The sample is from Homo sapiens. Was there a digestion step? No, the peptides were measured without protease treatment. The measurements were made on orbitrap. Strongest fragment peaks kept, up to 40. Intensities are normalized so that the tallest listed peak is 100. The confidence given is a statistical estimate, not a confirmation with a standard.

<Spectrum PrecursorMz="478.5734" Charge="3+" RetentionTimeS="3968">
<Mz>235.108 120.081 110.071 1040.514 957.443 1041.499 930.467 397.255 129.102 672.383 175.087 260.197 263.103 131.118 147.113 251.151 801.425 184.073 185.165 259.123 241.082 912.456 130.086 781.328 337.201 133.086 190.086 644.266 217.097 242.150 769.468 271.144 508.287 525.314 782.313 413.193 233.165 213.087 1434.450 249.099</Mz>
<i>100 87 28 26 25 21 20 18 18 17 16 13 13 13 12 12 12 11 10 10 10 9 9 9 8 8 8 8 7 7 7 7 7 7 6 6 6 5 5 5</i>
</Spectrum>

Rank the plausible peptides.
1. DFIQEEFQHLK (99%)

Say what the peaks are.
110.07 = immonium H, 120.08 = immonium F, 129.10 = y1-H2O, 130.09 = y1-NH3, 147.11 = y1, 235.11 = a2, 242.15 = internal IQ, 251.15 = internal HL, 260.20 = y2, 263.10 = b2, 397.26 = y3, 413.19 = internal FQH, 508.29 = y4-NH3, 525.31 = y4, 672.38 = y5, 801.43 = y6, 912.46 = y7-H2O, 930.47 = y7, 1040.51 = y8-H2O, 1041.50 = y8-NH3

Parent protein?
Tafazzin (TAFAZZIN, Q16635), residues 238 to 248.

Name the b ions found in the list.
b2.

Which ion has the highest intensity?
For m/z 235.108, the assignment is a2: the first 2 residues (DF), charge 1+, minus CO.